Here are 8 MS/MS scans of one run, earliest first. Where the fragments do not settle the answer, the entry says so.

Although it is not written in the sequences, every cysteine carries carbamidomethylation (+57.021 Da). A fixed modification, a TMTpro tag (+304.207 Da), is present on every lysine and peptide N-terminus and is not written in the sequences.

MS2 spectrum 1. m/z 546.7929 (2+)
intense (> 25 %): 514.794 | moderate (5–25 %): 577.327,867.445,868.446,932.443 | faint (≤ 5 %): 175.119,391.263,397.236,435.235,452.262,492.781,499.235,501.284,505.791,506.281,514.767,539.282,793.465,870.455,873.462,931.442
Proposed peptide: NGTPPM[Oxidation]R 90%
Precursor mass error: -0.5 ppm
Bonds covered: 2 of 6
Observed mass: 1091.571 Da
Stretches of unproven order: N1-T3, P4-M6
Ion assignments: 175.119 is y1, 391.263 is a1, 452.262 is y4-CH4SO, 499.235 is y4-NH3, 514.794 is precursor-CH4SO^2, 577.327 is b3

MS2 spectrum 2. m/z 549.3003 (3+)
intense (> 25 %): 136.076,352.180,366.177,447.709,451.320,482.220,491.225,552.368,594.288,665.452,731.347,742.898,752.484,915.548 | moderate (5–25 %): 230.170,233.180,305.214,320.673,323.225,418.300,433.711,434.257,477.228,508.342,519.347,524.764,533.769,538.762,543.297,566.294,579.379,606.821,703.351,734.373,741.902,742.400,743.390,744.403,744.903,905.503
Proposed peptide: ECHYSITK 99%
Precursor mass error: -0.0 ppm
Bonds covered: 7 of 7
Observed mass: 1644.879 Da
Stretches of unproven order: none
Ion assignments: 136.076 is imm(Y), 305.214 is intact tag, 366.177 is b3^2, 434.257 is b1, 447.709 is b4^2, 451.320 is y1, 482.220 is b5-H2O^2, 491.225 is b5^2, 538.762 is b6-H2O^2, 543.297 is precursor-H2O^3, 552.368 is y2, 566.294 is a2, 594.288 is b2, 606.821 is y7^2, 665.452 is y3, 703.351 is a3, 731.347 is b3, 752.484 is y4, 915.548 is y5

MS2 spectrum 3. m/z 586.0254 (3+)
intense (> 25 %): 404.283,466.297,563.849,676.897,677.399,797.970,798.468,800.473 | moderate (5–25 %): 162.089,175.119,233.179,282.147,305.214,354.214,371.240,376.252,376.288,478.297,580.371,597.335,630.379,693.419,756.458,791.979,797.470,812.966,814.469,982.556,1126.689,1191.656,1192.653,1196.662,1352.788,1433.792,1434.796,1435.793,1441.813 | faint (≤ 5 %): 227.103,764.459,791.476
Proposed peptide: VPEPKPEPVR 98%
Precursor mass error: +0.2 ppm
Bonds covered: 5 of 9
Observed mass: 1755.054 Da
Stretches of unproven order: P2-E3, P4-K5, P6-E7, P8-V9
Ion assignments: 175.119 is y1, 305.214 is intact tag, 354.214 is y3-NH3, 371.240 is y3, 376.288 is a1, 404.283 is b1, 563.849 is y7^2, 580.371 is b5^2, 597.335 is y5, 630.379 is b3, 676.897 is y9^2, 677.399 is y9^2+i, 693.419 is b7^2, 756.458 is PEPK internal, 791.476 is b9^2, 791.979 is b9^2+i, 982.556 is PEPKPE internal, 1126.689 is y7, 1352.788 is y9

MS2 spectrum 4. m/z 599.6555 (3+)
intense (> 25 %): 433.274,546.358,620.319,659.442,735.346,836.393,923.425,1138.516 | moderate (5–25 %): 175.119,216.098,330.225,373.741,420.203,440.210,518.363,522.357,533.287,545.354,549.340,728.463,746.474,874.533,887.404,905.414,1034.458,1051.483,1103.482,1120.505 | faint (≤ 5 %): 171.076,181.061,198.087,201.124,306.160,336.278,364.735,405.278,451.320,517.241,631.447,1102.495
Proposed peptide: QILSQSTDSLNMR 99%
Precursor mass error: +1.3 ppm
Bonds covered: 12 of 12
Observed mass: 1795.945 Da
Stretches of unproven order: none
Ion assignments: 175.119 is y1, 198.087 is SQ-H2O internal, 201.124 is LS internal, 216.098 is SQ internal, 306.160 is y2, 405.278 is a1, 420.203 is y3, 433.274 is b1, 517.241 is y9-H2O^2, 518.363 is a2, 533.287 is y4, 546.358 is b2, 620.319 is y5, 631.447 is a3, 659.442 is b3, 728.463 is b4-H2O, 735.346 is y6, 746.474 is b4, 836.393 is y7, 874.533 is b5, 905.414 is y8-H2O, 923.425 is y8, 1034.458 is y9-NH3, 1051.483 is y9, 1120.505 is y10-H2O, 1138.516 is y10

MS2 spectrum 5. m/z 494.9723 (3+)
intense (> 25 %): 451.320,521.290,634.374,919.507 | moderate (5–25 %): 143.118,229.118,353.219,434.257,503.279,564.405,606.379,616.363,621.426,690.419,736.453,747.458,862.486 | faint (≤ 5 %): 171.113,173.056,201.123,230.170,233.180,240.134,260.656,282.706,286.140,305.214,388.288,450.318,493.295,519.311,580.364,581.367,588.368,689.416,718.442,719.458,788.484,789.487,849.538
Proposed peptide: ESLIDGIK 50%; or ESILDGLK 50%
Observed mass: 1481.895 Da
Ion assignments (best match): 143.118 is GI-CO internal, 171.113 is GI internal, 173.056 is DG internal, 201.123 is SL internal, 229.118 is ID internal, 282.706 is y2^2, 286.140 is IDG internal, 305.214 is intact tag, 434.257 is b1, 451.320 is y1, 493.295 is a2, 503.279 is b2-H2O, 521.290 is b2, 564.405 is y2, 606.379 is a3, 616.363 is b3-H2O, 621.426 is y3, 634.374 is b3, 718.442 is y4-H2O, 736.453 is y4, 747.458 is b4, 849.538 is y5, 862.486 is b5, 919.507 is b6

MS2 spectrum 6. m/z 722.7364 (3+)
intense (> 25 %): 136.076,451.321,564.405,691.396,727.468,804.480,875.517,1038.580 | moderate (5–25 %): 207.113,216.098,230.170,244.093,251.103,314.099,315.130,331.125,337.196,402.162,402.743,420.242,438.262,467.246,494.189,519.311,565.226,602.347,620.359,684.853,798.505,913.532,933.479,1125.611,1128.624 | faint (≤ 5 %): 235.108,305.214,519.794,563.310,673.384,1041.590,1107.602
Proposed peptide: DVTALAYSQDAYLK 99%
Precursor mass error: +0.4 ppm
Bonds covered: 13 of 13
Observed mass: 2165.187 Da
Stretches of unproven order: none
Ion assignments: 136.076 is imm(Y), 207.113 is AY-CO internal, 216.098 is SQ internal, 235.108 is AY internal, 244.093 is QD internal, 251.103 is YS internal, 305.214 is intact tag, 315.130 is QDA internal, 331.125 is SQD internal, 402.162 is SQDA internal, 420.242 is b1, 451.321 is y1, 494.189 is YSQD internal, 519.311 is b2, 564.405 is y2, 602.347 is b3-H2O, 620.359 is b3, 673.384 is b4-H2O, 691.396 is b4, 727.468 is y3, 798.505 is y4, 804.480 is b5, 875.517 is b6, 913.532 is y5, 1038.580 is b7, 1041.590 is y6, 1107.602 is b8-H2O, 1125.611 is b8, 1128.624 is y7

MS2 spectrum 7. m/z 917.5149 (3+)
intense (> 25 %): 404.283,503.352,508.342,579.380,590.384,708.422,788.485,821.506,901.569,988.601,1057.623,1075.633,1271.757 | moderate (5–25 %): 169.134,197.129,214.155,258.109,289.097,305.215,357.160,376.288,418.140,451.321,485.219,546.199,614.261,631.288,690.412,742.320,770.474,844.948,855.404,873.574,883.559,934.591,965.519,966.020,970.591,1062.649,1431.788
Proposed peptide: VVSPTISSPVCQEQLIEAGK 99%
Precursor mass error: +1.7 ppm
Bonds covered: 16 of 19
Observed mass: 2749.523 Da
Stretches of unproven order: P4-T5, P9-V10, Q12-E13
Ion assignments: 169.134 is PV-CO internal, 197.129 is PV internal, 258.109 is QE internal, 289.097 is CQ internal, 305.215 is intact tag, 357.160 is PVC internal, 376.288 is a1, 404.283 is b1, 418.140 is CQE internal, 451.321 is y1, 485.219 is PVCQ internal, 503.352 is b2, 508.342 is y2, 546.199 is CQEQ internal, 579.380 is y3, 590.384 is b3, 614.261 is PVCQE internal, 690.412 is y4-H2O, 708.422 is y4, 742.320 is PVCQEQ internal, 770.474 is b5-H2O, 788.485 is b5, 821.506 is y5, 873.574 is a6, 883.559 is b6-H2O, 901.569 is b6, 934.591 is y6, 970.591 is b7-H2O, 988.601 is b7, 1057.623 is b8-H2O, 1062.649 is y7, 1075.633 is b8, 1271.757 is b10, 1431.788 is b11

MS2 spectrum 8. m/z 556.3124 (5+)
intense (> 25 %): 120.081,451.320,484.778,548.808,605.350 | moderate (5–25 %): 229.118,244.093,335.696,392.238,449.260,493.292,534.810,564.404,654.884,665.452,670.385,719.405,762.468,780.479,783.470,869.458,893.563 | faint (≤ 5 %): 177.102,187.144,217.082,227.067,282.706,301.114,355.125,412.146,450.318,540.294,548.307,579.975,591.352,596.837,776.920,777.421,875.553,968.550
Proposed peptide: LHDINAQLVEDQGFLDTLK 99%
Precursor mass error: -0.0 ppm
Bonds covered: 15 of 18
Observed mass: 2776.526 Da
Stretches of unproven order: L1-D3, Q12-G13
Ion assignments: 120.081 is imm(F), 217.082 is DT internal, 229.118 is DI internal, 244.093 is DQ internal, 282.706 is y2^2, 301.114 is DQG internal, 335.696 is b3^2, 392.238 is b4^2, 449.260 is b5^2, 451.320 is y1, 484.778 is b6^2, 540.294 is b7-NH3^2, 548.808 is b7^2, 564.404 is y2, 596.837 is b8-NH3^2, 605.350 is b8^2, 654.884 is b9^2, 665.452 is y3, 670.385 is b3, 719.405 is b10^2, 762.468 is y4-H2O, 776.920 is b11^2, 777.421 is b11^2+i, 780.479 is y4, 783.470 is b4, 869.458 is b13^2, 875.553 is y5-H2O, 893.563 is y5, 968.550 is b6

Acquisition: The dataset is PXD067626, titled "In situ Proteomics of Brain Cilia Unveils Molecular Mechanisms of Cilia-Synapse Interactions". Species of origin: Mus musculus. Protein cleavage by trypsin. Frag. method: HCD.